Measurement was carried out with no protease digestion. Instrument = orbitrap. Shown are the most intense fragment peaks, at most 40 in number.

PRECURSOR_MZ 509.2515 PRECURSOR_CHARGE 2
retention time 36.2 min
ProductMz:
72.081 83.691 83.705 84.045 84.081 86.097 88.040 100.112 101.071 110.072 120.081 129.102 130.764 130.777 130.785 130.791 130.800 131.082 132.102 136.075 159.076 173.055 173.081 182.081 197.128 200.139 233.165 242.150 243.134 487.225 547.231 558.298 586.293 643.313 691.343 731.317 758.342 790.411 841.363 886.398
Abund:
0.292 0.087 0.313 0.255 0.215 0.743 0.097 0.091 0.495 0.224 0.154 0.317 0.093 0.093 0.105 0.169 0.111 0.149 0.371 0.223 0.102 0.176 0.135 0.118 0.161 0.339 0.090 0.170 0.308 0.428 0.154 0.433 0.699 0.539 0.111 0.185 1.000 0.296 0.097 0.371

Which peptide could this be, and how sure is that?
{"DRTNVGDQI": 0.99}

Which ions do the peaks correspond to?
y1 (132.102) | b4 (487.225) | b5 (586.293) | b6 (643.313) | b7 (758.342) | b8 (886.398) | y2-H2O (242.150) | y2-NH3 (243.134) | a1 (88.040) | a5 (558.298) | internal-GD (173.055) | immonium V (72.081) | immonium Q-NH3 (84.045) | immonium L/I (86.097) | immonium Q (101.071)

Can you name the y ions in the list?
y1.

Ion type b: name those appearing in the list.
b4, b5, b6, b7 and b8.